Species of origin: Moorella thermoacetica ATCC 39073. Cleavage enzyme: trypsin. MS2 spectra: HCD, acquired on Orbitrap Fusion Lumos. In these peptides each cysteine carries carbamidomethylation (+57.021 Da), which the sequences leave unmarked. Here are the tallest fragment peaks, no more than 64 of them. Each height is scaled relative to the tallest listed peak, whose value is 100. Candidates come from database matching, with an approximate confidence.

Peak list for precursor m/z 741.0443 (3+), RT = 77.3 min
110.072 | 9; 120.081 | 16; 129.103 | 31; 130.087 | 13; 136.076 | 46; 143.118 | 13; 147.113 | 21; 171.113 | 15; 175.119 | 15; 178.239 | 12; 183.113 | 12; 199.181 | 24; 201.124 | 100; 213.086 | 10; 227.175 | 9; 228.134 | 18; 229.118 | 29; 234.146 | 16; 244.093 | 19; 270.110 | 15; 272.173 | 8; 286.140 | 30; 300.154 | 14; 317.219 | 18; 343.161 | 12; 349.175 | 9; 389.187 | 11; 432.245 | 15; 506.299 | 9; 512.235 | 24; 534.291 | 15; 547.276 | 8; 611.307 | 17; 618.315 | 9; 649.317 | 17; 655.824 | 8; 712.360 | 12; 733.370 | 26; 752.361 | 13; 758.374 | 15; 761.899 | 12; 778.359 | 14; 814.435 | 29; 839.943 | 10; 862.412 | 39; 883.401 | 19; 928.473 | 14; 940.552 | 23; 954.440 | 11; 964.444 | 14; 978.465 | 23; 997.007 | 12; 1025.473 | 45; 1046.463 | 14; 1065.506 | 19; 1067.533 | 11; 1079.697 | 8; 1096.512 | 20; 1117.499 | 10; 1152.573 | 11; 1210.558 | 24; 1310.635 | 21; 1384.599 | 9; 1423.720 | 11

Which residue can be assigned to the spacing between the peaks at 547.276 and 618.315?
The spacing of 71.039 matches alanine (A), whose residue mass is 71.037.

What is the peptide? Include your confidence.
DLGADAGVVISASHNPVADN(deam)GIK
Confidence: 99%
Other possibilities: n/a

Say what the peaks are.
110.072 imm(H); 129.103 y1-H2O; 130.087 y1-NH3; 147.113 y1; 201.124 a2; 228.134 internal AGV; 229.118 b2; 244.093 internal GAD; 286.140 b3; 317.219 y3; 343.161 internal DAGV; 432.245 y4; 547.276 y5; 618.315 y6; 655.824 y13²⁺; 712.360 y14²⁺; 761.899 y15²⁺; 814.435 y8; 839.943 y17²⁺; 928.473 y9; 997.007 y21²⁺; 1152.573 y11; 1310.635 y13; 1423.720 y14

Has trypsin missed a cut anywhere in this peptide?
There are none.

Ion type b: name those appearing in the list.
b2 and b3.

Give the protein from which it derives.
Phosphoglucosamine mutase (glmM, Q2RGA6), residues 88 to 110; the same sequence is also encoded elsewhere (other genes: 1).